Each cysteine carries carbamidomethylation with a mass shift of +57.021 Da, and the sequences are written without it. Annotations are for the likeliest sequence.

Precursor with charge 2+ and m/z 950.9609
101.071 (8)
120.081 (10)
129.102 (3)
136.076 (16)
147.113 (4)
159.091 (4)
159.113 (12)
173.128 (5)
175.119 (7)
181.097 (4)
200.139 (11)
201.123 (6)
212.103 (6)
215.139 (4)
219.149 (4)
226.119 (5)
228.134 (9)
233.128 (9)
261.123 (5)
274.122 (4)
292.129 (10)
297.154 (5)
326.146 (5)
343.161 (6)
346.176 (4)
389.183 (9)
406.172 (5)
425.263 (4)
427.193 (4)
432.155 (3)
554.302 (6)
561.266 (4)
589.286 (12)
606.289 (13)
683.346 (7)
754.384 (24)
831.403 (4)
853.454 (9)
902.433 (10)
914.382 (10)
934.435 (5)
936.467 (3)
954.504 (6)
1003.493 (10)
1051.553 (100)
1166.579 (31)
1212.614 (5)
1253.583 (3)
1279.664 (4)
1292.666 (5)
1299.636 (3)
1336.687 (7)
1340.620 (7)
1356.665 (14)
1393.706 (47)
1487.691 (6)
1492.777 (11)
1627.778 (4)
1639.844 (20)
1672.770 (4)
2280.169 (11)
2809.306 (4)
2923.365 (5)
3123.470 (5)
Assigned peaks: 147.113 y1 +K, 936.467 y8, 1212.614 y10 +YL, 1299.636 y11 +S, 1356.665 y12 +G, 1627.778 y15 +DGV, 274.122 b2 +IC, 129.102 y1-H2O, 200.139 y2-H2O, 201.123 y2-NH3, 1292.666 y12-CH4SO, 101.071 immonium Q, 136.076 immonium Y
Likeliest peptide: ICDGVGSYLQM[+15.9949]CGLLAK
P(correct): 80%
Measured neutral mass: 1899.907 Da

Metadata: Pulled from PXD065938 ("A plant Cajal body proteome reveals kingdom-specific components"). The origin of the sample is Nicotiana benthamiana. Conditions of this sample: material: leaf nuclear fractions and isolated Cajal bodies; extract: fluorescence-activated sorted nuclei and particles, crosslink reversed; method: label-free, Orbitrap Exploris 480, top20 HCD; pooled peak list. The digesting enzyme was trypsin. These are deconvoluted peaks, so an ion of higher charge, the precursor included, can appear at its 1+ m/z.